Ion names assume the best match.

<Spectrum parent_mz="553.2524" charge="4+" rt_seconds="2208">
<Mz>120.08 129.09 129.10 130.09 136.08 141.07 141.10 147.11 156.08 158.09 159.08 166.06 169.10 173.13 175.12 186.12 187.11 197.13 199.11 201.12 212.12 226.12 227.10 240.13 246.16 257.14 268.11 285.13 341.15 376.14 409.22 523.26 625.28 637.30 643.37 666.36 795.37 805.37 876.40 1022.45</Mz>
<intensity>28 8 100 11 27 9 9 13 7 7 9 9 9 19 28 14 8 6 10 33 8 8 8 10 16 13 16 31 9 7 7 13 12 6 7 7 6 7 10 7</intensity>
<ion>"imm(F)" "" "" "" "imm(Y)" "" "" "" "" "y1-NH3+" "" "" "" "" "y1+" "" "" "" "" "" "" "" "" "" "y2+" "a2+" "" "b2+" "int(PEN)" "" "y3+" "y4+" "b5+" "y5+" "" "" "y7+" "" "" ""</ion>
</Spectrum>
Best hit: FHPENM(ox)ITGKEDASNNYAR
P(correct): 90%
Also possible: -
Modifications: oxidation on M6; Formula: C93H140N28O33S; Mass error: -2.4 ppm; Intensity explained: 36%; Cleavages seen: 8 of 18; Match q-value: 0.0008; Observed mass: 2208.980 Da; Termini: one end was not made by the enzyme; Residues the ladder does not order: F1-H2, P3-N5, M6-D12, A13-S14

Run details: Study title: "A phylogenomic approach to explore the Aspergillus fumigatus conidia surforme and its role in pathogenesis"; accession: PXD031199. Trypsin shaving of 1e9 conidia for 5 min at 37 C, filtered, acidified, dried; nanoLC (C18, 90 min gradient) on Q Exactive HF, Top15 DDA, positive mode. Experimental condition: material: conidial surface peptides (trypsin shaving); medium: potato dextrose agar. The enzyme used for digestion was trypsin. The instrument was Q Exactive HF.